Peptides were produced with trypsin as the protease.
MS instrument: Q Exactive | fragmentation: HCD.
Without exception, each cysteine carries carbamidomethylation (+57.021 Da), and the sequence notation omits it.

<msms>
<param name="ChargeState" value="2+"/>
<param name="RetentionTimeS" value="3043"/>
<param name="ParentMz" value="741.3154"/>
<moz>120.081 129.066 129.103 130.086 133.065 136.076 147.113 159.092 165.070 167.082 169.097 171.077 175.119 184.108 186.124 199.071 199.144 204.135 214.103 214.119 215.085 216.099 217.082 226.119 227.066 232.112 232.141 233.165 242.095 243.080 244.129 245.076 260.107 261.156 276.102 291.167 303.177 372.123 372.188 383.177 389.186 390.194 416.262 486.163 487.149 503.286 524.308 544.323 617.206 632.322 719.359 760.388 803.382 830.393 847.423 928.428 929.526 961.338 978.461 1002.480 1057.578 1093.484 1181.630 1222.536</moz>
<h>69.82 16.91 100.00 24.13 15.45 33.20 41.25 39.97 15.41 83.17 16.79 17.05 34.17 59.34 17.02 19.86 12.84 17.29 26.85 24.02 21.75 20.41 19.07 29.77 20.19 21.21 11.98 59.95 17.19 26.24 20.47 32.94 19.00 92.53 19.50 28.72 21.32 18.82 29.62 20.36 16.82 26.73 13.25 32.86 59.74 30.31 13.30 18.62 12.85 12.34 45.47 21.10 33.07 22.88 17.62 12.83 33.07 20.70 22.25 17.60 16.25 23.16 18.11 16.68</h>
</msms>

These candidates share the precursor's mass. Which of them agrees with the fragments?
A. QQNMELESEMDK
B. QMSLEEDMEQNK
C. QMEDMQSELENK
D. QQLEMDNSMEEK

C, which is QMEDMQSELENK. Count of matched b and y ions: 1 for A, 4 for B, 11 for C and 1 for D.

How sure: 99%
Marked peaks: 129.103 [y1-H2O], 130.086 [y1-NH3], 147.113 [y1], 232.112 [a2], 242.095 [b2-H2O], 243.080 [b2-NH3], 244.129 [y2-NH3], 260.107 [b2], 261.156 [y2], 372.123 [b3-NH3], 372.188 [y3-H2O], 390.194 [y3], 486.163 [b4-H2O], 487.149 [b4-NH3], 503.286 [y4], 617.206 [b5-H2O], 632.322 [y5], 719.359 [y6], 830.393 [y7-NH3], 847.423 [y7], 961.338 [b8-H2O], 978.461 [y8], 1093.484 [y9], 1222.536 [y10]